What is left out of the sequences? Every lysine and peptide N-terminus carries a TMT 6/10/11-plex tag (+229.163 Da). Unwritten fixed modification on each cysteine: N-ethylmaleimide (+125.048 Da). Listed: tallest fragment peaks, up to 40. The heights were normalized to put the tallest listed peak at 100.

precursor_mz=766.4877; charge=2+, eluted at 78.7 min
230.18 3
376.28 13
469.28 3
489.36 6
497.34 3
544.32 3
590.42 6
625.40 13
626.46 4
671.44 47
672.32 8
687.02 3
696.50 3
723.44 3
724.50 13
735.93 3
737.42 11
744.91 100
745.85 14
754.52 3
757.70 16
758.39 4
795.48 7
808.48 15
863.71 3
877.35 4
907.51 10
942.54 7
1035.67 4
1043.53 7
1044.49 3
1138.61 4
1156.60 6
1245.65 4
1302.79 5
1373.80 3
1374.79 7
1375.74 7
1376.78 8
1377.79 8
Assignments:
y1 376.28
y2 489.36
y3 590.42
y4 737.42
y5 808.48
y6 907.51
y7 1035.67
y9 1245.65
b3 497.34
b4 625.40
b5 724.50
b6 795.48
b7 942.54
b8 1043.53
b9 1156.60
b9-H2O 1138.61
a3 469.28
a5 696.50
prec-H2O^2+ 757.70
b4 isotope 626.46
b8 isotope 1044.49
Likeliest peptide: GPLQVAFTIK (99%)
Modified residues: only the fixed ones
Formula: C67[13C]8H124N14[15N]2O17
Share of listed intensity explained: 40%
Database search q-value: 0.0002
Protein: NADPH:adrenodoxin oxidoreductase, mitochondrial (Fdxr, Q61578)
Location: 233-242
Observed mass: 1530.961 Da

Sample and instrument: Sample origin: Mus musculus. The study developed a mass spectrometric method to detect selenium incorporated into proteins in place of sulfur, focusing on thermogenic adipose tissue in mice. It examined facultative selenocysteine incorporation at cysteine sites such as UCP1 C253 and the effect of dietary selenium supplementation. Tissue homogenized with TCEP and iodoacetamide or NEM alkylation, LysC/trypsin digestion, C18 SPE; nanoLC C18 180 min gradient, data-dependent MS/MS on Orbitrap (Fusion/Velos), some experiments with TMT SPS-MS3 quantitation. Proteins were subjected to digestion with trypsin. Setup: LTQ Orbitrap Velos, CID. MS2 resolution: low (0.5 m/z tolerance).